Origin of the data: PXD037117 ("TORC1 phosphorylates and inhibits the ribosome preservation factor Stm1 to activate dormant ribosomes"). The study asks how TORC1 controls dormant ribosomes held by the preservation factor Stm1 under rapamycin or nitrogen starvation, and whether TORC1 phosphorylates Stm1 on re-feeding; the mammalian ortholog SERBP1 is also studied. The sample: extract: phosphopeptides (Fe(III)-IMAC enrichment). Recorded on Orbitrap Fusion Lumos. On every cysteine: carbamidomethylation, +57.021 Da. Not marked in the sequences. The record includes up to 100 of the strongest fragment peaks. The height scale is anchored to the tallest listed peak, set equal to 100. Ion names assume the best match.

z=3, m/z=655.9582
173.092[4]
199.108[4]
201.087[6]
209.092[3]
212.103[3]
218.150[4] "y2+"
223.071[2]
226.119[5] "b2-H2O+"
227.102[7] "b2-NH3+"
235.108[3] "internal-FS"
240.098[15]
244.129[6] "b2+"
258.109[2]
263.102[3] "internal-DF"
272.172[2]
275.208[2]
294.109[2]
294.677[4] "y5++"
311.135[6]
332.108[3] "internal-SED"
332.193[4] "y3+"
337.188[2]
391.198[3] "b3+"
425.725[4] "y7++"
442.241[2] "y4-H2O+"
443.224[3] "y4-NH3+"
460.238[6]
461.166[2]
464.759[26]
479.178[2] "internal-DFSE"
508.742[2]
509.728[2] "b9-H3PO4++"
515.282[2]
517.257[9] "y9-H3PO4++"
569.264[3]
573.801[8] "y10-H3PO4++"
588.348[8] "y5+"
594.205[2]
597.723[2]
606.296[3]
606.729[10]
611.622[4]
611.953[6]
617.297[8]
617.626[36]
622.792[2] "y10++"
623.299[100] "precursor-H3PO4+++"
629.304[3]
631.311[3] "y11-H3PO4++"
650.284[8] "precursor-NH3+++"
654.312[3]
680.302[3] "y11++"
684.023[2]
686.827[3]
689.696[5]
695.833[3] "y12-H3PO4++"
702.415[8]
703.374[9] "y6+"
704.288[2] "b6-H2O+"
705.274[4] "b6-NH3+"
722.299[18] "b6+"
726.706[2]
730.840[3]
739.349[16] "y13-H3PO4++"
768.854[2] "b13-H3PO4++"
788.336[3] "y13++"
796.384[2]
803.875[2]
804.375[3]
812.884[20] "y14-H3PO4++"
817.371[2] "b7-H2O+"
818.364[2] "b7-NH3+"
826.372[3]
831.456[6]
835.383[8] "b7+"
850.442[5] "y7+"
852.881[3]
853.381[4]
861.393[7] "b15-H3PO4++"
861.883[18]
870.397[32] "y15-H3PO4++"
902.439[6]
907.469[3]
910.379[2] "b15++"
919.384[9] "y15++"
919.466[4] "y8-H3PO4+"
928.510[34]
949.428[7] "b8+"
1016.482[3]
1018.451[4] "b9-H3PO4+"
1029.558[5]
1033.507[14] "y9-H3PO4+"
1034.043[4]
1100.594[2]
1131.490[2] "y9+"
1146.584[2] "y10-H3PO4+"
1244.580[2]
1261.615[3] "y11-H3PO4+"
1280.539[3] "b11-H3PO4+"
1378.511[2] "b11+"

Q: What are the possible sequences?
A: {"KDFSEDLNS(ph)FDKQNAK": 0.99}